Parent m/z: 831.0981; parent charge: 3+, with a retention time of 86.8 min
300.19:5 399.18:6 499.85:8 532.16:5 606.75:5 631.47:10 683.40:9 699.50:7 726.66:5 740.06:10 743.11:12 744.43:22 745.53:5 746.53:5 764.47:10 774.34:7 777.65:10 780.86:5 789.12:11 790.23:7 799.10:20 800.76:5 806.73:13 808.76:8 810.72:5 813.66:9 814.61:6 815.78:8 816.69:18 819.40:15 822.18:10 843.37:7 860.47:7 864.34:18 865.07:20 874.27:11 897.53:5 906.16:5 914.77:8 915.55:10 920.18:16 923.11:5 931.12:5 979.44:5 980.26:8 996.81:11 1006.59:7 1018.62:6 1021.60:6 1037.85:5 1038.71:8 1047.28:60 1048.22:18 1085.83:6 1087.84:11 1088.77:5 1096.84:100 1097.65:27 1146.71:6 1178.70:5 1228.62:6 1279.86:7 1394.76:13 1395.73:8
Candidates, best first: {"(+57.02)-NKVTYTPHVDTGDYVIVINASK": "leaning, 65%", "NK(+57.02)VTYTPHVDTGDYVIVINASK": "doubtful, 10%"}
Peak identities (best match): b2 at 300.19 | b3 at 399.18 | b8++ at 499.85 | y6 at 631.47 | y7 at 744.43 | y7 iso1 at 745.53 | b6-H2O at 746.53 | b6 at 764.47 | y16++ at 864.34 | y17-H2O++ at 906.16 | b16++ at 931.12 | y18++ at 996.81 | y9 at 1006.59 | y19++ at 1047.28 | y20-H2O++ at 1087.84 | y20++ at 1096.84 | y11 at 1178.70 | y12 at 1279.86 | y13 at 1394.76 | y13 iso1 at 1395.73

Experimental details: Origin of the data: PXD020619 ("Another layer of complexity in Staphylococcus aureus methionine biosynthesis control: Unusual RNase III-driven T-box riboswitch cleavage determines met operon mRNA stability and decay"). Sample from Staphylococcus aureus subsp. aureus str. Newman. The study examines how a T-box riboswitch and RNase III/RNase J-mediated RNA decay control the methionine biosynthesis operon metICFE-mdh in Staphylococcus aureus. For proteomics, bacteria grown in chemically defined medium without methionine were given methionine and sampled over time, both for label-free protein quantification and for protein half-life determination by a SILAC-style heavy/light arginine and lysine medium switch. Sample conditions: strain: Newman; material: cells; medium: chemically defined medium without methionine; treatment: methionine addition after methionine deprivation; dose: 10 mM methionine; time: 60 min after methionine addition; method: Orbitrap Elite, label-free. Protease for the digest: trypsin. Fragmented using CID. MS2 resolution: low (0.5 m/z tolerance).